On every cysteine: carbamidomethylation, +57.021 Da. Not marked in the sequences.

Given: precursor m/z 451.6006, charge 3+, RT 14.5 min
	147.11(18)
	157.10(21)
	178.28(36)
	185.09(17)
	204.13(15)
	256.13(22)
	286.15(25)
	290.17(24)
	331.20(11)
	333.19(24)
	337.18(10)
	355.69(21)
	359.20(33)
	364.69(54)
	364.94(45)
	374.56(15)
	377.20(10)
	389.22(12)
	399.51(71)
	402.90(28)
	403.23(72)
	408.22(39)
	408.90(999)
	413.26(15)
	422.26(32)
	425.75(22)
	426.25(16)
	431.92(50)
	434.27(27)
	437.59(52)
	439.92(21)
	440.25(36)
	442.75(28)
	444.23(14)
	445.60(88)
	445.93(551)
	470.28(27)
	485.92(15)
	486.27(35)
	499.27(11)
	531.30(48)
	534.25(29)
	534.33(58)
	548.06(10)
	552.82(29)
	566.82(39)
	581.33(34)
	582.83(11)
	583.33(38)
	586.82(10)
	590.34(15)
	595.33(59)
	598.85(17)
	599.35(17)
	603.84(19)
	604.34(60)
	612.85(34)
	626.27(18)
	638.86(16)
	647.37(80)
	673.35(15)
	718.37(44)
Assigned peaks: 147.11: y1; 204.13: y2; 389.22: y5; 486.27: y6; 534.33: y11++; 598.85: y12++; 286.15: b2; 434.27: b7++; 603.84: b12++; 590.34: y12-NH3++; 425.75: b7-NH3++; 531.30: b10-NH3++; 566.82: b11-NH3++; 595.33: b12-NH3++; 445.60: precursor-H2O+++; 445.93: precursor-NH3+++; 599.35: y12++ iso1
Proposed peptides: {"RELGVRRPGGAGK": 0.99}
PTMs: none | Calculated mass: 1351.7797 Da | Bond coverage: 6 of 12 | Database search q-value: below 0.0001 | Source protein: Ribosome quality control complex subunit TCF25 (TCF25, Q9BQ70) | Location: 41-53 | Species: Homo sapiens | Order taken from the database: L3-R7, G9-A11

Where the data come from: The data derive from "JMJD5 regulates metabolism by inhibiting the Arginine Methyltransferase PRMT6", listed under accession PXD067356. The study's record names Homo sapiens and Mus musculus. Sample details: genotype: JMJD5 wild type. Protein digestion was performed with trypsin. Acquisition details: instrument Orbitrap Fusion Lumos, fragmentation HCD.